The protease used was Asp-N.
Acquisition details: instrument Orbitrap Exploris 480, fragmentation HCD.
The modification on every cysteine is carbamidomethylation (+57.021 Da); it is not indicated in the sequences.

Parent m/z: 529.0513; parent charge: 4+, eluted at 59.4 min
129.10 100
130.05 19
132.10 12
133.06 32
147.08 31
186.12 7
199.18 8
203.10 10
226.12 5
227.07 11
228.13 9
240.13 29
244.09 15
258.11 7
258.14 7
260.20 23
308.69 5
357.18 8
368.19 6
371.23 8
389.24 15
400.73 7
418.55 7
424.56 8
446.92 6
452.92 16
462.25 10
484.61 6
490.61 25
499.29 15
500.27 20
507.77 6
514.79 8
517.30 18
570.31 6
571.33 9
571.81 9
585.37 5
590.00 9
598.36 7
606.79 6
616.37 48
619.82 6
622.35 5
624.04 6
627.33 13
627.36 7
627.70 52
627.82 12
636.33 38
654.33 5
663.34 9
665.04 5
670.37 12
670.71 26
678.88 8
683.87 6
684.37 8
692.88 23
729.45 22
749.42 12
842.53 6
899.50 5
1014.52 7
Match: DQGKKGTLADKEIIVQEKL 0.99
Modified residues: none
Molecular formula: C92H161N25O31
Error: -1.4 ppm
Share of listed intensity explained: 50%
Cleavages seen: 11 of 18
Neutral mass: 2112.176 Da
Stretches of unproven order: D1-Q2, G3-A9
Interpreted peaks: y1 at 132.10, y2 at 260.20, y3 at 389.24, y4 at 517.30, y5 at 616.37, y5^2 at 308.69, y6 at 729.45, y7 at 842.53, y17^3 at 624.04, b2 at 244.09, b9 at 899.50, b10 at 1014.52, b10^2 at 507.77, b11^2 at 571.81, b12^2 at 636.33, b12^3 at 424.56, b13^2 at 692.88, b13^3 at 462.25, b14^2 at 749.42, y3-H2O at 371.23, y4-H2O at 499.29, y4-NH3 at 500.27, y5-H2O at 598.36, b2-NH3 at 227.07, b12-H2O^2 at 627.33, b12-NH3^2 at 627.82, b13-H2O^2 at 683.87, GK internal at 186.12, VQ internal at 228.13, KE-H2O internal at 240.13, QE internal at 258.11, KE internal at 258.14, VQE internal at 357.18, b13-H2O^2 isotope at 684.37